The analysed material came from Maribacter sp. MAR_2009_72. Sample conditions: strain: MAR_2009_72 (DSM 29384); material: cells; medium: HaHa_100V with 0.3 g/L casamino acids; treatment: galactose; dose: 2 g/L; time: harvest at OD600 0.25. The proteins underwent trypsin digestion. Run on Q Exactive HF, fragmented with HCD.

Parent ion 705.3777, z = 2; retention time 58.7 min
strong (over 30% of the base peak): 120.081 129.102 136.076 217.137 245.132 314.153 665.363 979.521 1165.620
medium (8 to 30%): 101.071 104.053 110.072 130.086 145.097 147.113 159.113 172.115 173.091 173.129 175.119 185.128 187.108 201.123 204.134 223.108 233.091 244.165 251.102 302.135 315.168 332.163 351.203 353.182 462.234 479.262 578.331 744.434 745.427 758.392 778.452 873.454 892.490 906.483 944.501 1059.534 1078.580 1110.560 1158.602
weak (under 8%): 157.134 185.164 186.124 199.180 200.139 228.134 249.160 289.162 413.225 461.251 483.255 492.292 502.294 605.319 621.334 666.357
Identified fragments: 147.11 (y1 +K), 204.13 (y2 +G), 351.20 (y3 +F), 479.26 (y4 +Q), 578.33 (y5 +V), 665.36 (y6 +S), 778.45 (y7 +L), 892.49 (y8 +N), 979.52 (y9 +S), 1078.58 (y10 +V), 1165.62 (y11 +S), 245.13 (b2 +ML), 332.16 (b3 +S), 129.10 (y1-H2O), 130.09 (y1-NH3), 186.12 (y2-H2O), 187.11 (y2-NH3), 461.25 (y4-H2O), 462.23 (y4-NH3), 314.15 (b3-H2O), 413.23 (b4-H2O), 217.14 (a2), 173.13 (LS-CO internal), 200.14 (NL-CO internal), 201.12 (LS internal), 228.13 (NL internal), 315.17 (SNL internal), 101.07 (Q immonium), 104.05 (M immonium), 120.08 (F immonium)
Sequences that fit: {"MLSVSNLSVQFGK": "high"}
Modified residues: none; Chemical formula: C62H104N16O19S; Theoretical neutral mass: 1408.7384 Da; Precursor error: +1.7 ppm; Matched intensity: 61%; Cleavages seen: 11 of 12; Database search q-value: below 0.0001